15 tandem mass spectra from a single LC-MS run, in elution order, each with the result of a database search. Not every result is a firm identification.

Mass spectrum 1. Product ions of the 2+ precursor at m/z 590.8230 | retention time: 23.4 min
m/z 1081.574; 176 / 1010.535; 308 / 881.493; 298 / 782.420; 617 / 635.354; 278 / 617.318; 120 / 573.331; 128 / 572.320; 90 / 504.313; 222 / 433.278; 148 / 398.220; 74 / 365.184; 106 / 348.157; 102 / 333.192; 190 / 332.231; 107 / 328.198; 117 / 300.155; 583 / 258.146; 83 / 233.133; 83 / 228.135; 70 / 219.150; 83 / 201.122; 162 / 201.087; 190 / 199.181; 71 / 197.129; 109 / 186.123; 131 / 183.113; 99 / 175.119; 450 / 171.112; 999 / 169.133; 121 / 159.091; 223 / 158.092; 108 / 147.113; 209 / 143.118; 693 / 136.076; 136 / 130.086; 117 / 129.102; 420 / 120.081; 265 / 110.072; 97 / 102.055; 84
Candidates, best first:
- VAEVFMASGK[Methyl]K (prob. 0.75)
Marked peaks: imm(E) 102.055, imm(F) 120.081, y(1)-18 129.102, y(1)-17 130.086, a(2) 143.118, y(1) 147.113, b(2) 171.112, AE internal 201.087, b(3) 300.155, y(4) 433.278, y(5) 504.313, y(6) 635.354, y(7) 782.420, y(8) 881.493, y(9) 1010.535, y(10) 1081.574

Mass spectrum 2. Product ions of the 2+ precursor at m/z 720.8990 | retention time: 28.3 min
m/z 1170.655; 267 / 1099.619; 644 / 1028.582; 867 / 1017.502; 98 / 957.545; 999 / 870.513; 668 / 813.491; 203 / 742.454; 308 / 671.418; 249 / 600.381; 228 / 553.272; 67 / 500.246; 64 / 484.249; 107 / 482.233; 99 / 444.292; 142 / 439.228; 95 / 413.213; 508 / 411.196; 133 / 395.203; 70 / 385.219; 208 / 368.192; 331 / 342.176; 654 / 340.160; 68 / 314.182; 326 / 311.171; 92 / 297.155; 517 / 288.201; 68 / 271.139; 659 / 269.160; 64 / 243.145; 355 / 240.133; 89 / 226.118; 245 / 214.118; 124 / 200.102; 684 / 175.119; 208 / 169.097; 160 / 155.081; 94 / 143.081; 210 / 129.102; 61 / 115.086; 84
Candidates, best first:
- AAAGAAATKGE[Methyl]PE[Methyl]IR (prob. 0.35)
- AAAGAAATK[Methyl]GE[Methyl]PEIR (prob. 0.25)
- AAAGAAATK[Methyl]GEPE[Methyl]IR (prob. 0.25)
Marked peaks under the best match: a(2) 115.086, b(2) 143.081, y(1) 175.119, AAG internal 200.102, b(3) 214.118, a(4) 243.145, b(4) 271.139, y(2) 288.201, a(5) 314.182, b(5) 342.176, a(6) 385.219, b(6)-18 395.203, b(6) 413.213, b(7) 484.249, y(8) 957.545, y(9) 1028.582, y(10) 1099.619, y(11) 1170.655

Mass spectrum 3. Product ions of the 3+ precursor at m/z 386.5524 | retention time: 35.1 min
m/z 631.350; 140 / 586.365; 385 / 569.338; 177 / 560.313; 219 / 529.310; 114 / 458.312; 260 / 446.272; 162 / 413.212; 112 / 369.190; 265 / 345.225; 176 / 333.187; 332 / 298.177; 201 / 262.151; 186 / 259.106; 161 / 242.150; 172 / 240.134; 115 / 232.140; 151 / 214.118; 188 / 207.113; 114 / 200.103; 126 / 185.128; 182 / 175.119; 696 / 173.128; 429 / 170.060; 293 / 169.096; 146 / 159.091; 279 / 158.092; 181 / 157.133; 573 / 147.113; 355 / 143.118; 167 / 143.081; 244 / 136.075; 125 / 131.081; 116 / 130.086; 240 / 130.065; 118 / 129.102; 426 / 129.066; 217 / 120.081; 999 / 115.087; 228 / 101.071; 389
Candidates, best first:
- GAAAAALANLASR via the M+1 peak (prob. 0.99)
Matched intensity: 29%
Marked peaks: a(2) 101.071, b(2) 129.066, y(1)-17 158.092, y(1) 175.119, b(3) 200.103, AAA internal 214.118, y(2) 262.151, y(3) 333.187, b(6) 413.212, y(4) 446.272, y(5) 560.313, y(6) 631.350

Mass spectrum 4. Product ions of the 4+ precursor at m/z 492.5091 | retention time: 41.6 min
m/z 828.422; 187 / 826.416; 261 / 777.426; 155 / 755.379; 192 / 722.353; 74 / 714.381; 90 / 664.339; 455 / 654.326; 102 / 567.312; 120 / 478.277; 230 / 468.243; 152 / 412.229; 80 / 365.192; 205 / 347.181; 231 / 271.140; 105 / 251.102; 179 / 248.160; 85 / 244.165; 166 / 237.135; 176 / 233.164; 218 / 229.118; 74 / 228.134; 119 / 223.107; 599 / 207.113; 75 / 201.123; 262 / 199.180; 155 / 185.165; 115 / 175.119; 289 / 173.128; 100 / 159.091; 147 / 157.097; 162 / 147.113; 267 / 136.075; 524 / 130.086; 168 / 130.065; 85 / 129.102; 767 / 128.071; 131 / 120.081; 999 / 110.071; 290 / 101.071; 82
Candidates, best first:
- HVQIADIISYATNQGHAK via the M+1 peak (prob. 0.99)
Matched intensity: 61%
Marked peaks: imm(Q) 101.071, imm(H) 110.071, y(1)-18 129.102, y(1)-17 130.086, imm(Y) 136.075, y(1) 147.113, y(2)-17 201.123, SY-28 internal 223.107, VQ internal 228.134, DI internal 229.118, b(2) 237.135, SY internal 251.102, b(3)-18 347.181, b(3) 365.192, y(4) 412.229, b(4) 478.277, y(6) 654.326, b(6) 664.339, y(7) 755.379, b(7) 777.426, y(8) 826.416

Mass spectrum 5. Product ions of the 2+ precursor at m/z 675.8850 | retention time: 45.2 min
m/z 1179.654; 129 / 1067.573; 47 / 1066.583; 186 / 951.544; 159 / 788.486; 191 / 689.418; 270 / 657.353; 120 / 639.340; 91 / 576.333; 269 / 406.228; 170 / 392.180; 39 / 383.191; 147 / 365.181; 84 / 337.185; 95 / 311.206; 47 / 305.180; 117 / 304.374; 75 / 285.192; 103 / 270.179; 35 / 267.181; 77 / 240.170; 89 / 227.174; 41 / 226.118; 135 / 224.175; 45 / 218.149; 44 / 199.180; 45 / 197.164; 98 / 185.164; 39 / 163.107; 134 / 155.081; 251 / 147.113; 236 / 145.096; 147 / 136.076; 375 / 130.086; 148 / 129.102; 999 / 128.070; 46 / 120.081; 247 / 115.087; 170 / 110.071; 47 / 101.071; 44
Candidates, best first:
- [Carbamyl]-KLDYVLGLTSAK (prob. 0.80)
- K[Carbamyl]LDYVLGLTSAK (prob. 0.10)
Marked peaks under the best match: y(1)-18 129.102, y(1)-17 130.086, imm(Y) 136.076, y(1) 147.113, y(2) 218.149, b(2)-18 267.181, VLG internal 270.179, b(2) 285.192, y(3) 305.180, b(3)-17 383.191, LDY internal 392.180, y(4) 406.228, y(6) 576.333, y(7) 689.418, y(8) 788.486, y(9) 951.544, y(10) 1066.583, y(11) 1179.654

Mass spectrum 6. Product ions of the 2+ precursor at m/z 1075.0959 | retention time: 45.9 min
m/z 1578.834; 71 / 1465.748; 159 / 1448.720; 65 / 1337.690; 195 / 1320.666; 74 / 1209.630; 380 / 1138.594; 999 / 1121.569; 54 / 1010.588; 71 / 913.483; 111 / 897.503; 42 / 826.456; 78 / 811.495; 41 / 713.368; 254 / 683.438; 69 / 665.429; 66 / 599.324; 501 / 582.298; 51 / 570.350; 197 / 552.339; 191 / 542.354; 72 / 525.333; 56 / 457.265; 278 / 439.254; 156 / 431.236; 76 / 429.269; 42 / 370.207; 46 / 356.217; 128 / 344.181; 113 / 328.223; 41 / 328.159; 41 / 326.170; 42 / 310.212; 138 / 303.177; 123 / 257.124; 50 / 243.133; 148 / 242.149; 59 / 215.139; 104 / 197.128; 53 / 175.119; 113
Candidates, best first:
- LTLELLQQAPQSLNPAQQR via the M+1 peak (prob. 0.99)
Matched intensity: 97%
Marked peaks: y(1) 175.119, b(2)-18 197.128, b(2) 215.139, LQ internal 242.149, LE internal 243.133, QQ internal 257.124, y(2) 303.177, b(3)-18 310.212, TLE-18 internal 326.170, QQA internal 328.159, b(3) 328.223, TLE internal 344.181, LEL internal 356.217, LQQ internal 370.207, a(4) 429.269, y(3) 431.236, b(4)-18 439.254, b(4) 457.265, a(5) 542.354, b(5)-18 552.339, b(5) 570.350, y(5)-17 582.298, y(5) 599.324, b(6) 683.438, y(6) 713.368, b(7) 811.495, y(7) 826.456, y(8) 913.483, b(9) 1010.588, y(10)-17 1121.569, y(10) 1138.594, y(11) 1209.630, y(12)-17 1320.666, y(12) 1337.690, y(13)-17 1448.720, y(13) 1465.748, y(14) 1578.834

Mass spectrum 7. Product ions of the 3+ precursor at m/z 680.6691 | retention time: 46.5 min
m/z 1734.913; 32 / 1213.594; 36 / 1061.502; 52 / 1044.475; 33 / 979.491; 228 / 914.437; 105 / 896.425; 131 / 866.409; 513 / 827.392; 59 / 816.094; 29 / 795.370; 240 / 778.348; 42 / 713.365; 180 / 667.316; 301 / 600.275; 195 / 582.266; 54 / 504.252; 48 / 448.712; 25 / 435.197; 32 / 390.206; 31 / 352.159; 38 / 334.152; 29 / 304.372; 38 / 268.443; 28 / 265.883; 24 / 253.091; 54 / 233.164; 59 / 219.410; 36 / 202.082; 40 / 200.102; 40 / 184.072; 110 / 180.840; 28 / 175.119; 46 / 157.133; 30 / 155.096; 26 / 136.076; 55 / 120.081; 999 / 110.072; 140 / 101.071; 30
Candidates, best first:
- HDVTFINSFIAQYNSGAR (prob. 0.75)
Marked peaks: imm(Q) 101.071, imm(H) 110.072, imm(F) 120.081, imm(Y) 136.076, y(1) 175.119, NS-18 internal 184.072, AQ internal 200.102, NS internal 202.082, b(2) 253.091, b(3)-18 334.152, b(3) 352.159, y(4) 390.206, b(4)-18 435.197, b(8)-18^2+ 448.712, y(5) 504.252, b(5)-18 582.266, b(5) 600.275, y(6) 667.316, b(6) 713.365, y(7)-17 778.348, y(7) 795.370, b(7) 827.392, y(8) 866.409, b(8)-18 896.425, b(8) 914.437, y(9) 979.491, b(9)-17 1044.475, b(9) 1061.502, y(11) 1213.594

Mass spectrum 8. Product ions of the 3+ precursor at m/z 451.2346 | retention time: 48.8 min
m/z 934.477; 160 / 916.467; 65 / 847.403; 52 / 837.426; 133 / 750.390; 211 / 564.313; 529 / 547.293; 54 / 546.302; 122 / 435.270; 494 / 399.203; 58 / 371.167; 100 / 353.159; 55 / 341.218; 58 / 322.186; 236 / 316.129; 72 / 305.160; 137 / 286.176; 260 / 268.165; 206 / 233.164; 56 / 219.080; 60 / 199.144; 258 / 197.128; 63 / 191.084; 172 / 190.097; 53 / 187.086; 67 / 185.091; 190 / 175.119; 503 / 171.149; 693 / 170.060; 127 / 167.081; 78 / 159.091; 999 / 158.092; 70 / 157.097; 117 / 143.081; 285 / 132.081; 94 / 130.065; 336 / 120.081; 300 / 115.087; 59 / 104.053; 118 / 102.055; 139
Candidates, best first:
- VVSMPSWELFR via the M+1 peak (prob. 0.99)
Matched intensity: 81%
Marked peaks: imm(E) 102.055, imm(M) 104.053, imm(F) 120.081, PS-28 internal 157.097, y(1)-17 158.092, imm(W) 159.091, PS-18 internal 167.081, a(2) 171.149, y(1) 175.119, PS internal 185.091, SM-28 internal 191.084, b(2) 199.144, SM internal 219.080, b(3)-18 268.165, b(3) 286.176, y(2)-17 305.160, WE internal 316.129, y(2) 322.186, b(4)-18 399.203, y(3) 435.270, y(4)-18 546.302, y(4) 564.313, y(5) 750.390, y(6) 837.426, y(7)-18 916.467, y(7) 934.477

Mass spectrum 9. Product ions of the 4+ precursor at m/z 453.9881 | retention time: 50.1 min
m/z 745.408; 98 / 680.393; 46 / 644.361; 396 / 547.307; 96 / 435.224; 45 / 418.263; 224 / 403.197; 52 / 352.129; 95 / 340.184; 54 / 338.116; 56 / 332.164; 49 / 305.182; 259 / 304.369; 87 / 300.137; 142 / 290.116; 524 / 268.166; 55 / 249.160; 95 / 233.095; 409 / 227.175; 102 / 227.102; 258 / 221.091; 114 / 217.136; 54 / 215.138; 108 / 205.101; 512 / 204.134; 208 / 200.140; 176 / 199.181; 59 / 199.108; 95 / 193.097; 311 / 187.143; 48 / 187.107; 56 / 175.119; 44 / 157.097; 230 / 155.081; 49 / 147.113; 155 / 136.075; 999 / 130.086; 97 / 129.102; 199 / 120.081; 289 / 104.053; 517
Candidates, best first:
- VSMLATMGYITPEITGK via the M+1 peak (prob. 0.50)
- VSMLATMGYITPELTGK via the M+1 peak (prob. 0.50)
Marked peaks under the best match: imm(M) 104.053, y(1)-18 129.102, y(1)-17 130.086, imm(Y) 136.075, y(1) 147.113, b(2) 187.107, IT-28 internal 187.143, GY-28 internal 193.097, TP internal 199.108, y(2) 204.134, TM-28 internal 205.101, IT internal 215.138, GY internal 221.091, PE internal 227.102, TM internal 233.095, TMG internal 290.116, b(3)-18 300.137, y(3) 305.182, SML internal 332.164, PEI internal 340.184, y(4) 418.263, GYIT internal 435.224, y(5) 547.307, y(6) 644.361, y(7) 745.408

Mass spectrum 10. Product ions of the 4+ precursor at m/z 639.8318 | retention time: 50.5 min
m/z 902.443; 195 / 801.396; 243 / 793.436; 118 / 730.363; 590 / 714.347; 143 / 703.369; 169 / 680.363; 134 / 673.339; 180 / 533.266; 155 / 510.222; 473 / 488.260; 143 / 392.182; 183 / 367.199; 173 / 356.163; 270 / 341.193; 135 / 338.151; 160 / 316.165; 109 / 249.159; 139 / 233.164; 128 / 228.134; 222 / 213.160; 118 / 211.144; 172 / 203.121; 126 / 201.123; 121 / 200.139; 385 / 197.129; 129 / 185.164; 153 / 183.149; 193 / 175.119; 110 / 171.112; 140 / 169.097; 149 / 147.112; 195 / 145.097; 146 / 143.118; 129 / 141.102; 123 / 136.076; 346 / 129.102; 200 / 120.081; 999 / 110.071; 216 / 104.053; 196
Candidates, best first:
- LPAFFEN[Deamidated]LGHSNVILTAGGGAFGHK via the M+1 peak (prob. 0.50)
- LPAFFENLGHSN[Deamidated]VILTAGGGAFGHK via the M+1 peak (prob. 0.35)
Marked peaks under the best match: imm(H) 110.071, imm(F) 120.081, y(1)-18 129.102, PA-28 internal 141.102, LG-28 internal 143.118, y(1) 147.112, PA internal 169.097, LG internal 171.112, a(2) 183.149, VI-28 internal 185.164, b(2) 211.144, VI internal 213.160, PAF internal 316.165, y(3) 341.193, y(4) 488.260, y(7) 673.339, b(13)^2+ 714.347, y(8) 730.363, y(9) 801.396, y(10) 902.443

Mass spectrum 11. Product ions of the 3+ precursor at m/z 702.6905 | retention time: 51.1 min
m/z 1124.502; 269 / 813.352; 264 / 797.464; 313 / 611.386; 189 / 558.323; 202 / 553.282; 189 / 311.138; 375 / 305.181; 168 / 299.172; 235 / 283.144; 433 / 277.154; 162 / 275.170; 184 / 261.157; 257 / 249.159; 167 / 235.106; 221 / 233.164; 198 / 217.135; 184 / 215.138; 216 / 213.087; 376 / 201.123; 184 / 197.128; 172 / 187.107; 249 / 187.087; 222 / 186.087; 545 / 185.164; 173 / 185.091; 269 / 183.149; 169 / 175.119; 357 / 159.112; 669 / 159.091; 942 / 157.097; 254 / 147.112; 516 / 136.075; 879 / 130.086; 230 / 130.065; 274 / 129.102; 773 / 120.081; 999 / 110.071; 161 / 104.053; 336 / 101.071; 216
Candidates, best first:
- KLGIQAWPSPDVMEFMGAK via the M+1 peak (prob. 0.90)
Matched intensity: 42%
Marked peaks: imm(Q) 101.071, imm(M) 104.053, imm(F) 120.081, y(1)-18 129.102, y(1)-17 130.086, y(1) 147.112, imm(W) 159.091, y(2)-17 201.123, y(3) 275.170, GIQ internal 299.172, y(5) 553.282, b(6) 611.386, b(7) 797.464, y(10) 1124.502

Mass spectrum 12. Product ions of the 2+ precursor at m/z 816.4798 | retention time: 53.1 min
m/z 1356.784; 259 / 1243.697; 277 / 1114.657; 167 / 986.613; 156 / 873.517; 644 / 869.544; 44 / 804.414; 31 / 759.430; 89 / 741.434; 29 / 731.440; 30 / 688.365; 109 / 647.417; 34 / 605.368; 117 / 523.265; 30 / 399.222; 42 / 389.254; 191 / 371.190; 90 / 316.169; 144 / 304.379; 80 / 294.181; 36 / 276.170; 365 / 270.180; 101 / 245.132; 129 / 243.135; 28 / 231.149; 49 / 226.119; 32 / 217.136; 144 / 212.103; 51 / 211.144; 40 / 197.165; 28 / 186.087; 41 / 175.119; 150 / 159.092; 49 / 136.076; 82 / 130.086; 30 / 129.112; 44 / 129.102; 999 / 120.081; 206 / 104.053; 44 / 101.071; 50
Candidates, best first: no confident match

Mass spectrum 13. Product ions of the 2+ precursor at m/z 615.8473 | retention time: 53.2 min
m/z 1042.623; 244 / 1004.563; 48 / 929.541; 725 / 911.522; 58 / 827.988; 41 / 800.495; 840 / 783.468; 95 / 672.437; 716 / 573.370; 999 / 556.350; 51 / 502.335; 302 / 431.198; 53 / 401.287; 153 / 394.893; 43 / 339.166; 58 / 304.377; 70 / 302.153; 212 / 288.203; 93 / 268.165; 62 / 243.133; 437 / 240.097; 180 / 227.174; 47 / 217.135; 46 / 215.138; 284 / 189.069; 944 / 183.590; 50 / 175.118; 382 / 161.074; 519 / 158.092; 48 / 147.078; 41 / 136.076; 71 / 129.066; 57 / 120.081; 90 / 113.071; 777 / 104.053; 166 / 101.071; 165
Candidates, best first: unknown

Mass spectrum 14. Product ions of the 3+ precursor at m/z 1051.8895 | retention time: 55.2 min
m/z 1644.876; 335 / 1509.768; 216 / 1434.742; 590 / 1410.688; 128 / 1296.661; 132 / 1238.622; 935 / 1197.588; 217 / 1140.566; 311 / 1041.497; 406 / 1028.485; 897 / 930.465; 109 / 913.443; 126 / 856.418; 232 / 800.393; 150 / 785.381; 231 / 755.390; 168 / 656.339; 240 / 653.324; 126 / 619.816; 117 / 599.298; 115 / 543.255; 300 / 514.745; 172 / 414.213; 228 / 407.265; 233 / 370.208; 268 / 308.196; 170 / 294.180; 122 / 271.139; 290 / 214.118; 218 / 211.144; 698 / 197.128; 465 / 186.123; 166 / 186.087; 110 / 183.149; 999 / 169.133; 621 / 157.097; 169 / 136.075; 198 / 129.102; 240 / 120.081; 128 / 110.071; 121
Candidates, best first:
- YVHE[Methyl]IEAGQVGVNVPIPVPLPMFSFTGNK (prob. 0.45)
Marked peaks: imm(H) 110.071, imm(F) 120.081, y(1)-18 129.102, imm(Y) 136.075, VG internal 157.097, VP-28 internal 169.133, PI-28 internal 183.149, GQ internal 186.087, VN-28 internal 186.123, VP internal 197.128, PI internal 211.144, VN internal 214.118, GVN internal 271.139, PVP internal 294.180, PIP internal 308.196, VGVN internal 370.208, VPIP internal 407.265, y(9)^2+ 514.745, b(4) 543.255, b(11)^2+ 599.298, y(11)^2+ 619.816, y(6) 653.324, b(5) 656.339, b(14)^2+ 755.390, b(6) 785.381, y(7) 800.393, b(7) 856.418, b(8) 913.443, y(9) 1028.485, b(9) 1041.497, b(10) 1140.566, b(11) 1197.588, y(11) 1238.622, b(12) 1296.661, b(13) 1410.688, y(13) 1434.742, b(14) 1509.768, y(15) 1644.876

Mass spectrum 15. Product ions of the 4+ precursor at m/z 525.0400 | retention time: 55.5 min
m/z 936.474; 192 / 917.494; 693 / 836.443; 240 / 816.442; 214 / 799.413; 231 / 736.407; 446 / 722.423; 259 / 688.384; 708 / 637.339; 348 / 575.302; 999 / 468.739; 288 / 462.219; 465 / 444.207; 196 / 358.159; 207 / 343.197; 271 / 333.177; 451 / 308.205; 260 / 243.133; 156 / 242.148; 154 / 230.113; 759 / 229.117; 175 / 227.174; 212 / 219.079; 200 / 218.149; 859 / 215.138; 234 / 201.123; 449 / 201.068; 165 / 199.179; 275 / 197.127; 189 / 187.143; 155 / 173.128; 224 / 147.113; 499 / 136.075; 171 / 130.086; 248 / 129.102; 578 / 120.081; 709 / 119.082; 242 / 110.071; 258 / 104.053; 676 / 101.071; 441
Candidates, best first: none found

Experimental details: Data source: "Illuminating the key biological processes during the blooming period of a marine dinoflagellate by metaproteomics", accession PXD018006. Source species: Prorocentrum donghaiense. Trypsin digestion, Strata-X C18 desalting, high-pH reversed-phase fractionation into 10 fractions, each analysed twice by nano-LC-MS/MS on a Q Exactive HF, data-dependent top-30 acquisition, label-free. The sample: material: cells (field phytoplankton); setting: coastal sea, dinoflagellate bloom area; extract: tryptic peptides, high-pH reversed-phase fraction. Digestion protease: trypsin. Peptides were fragmented with HCD and the spectra were recorded on Q Exactive HF.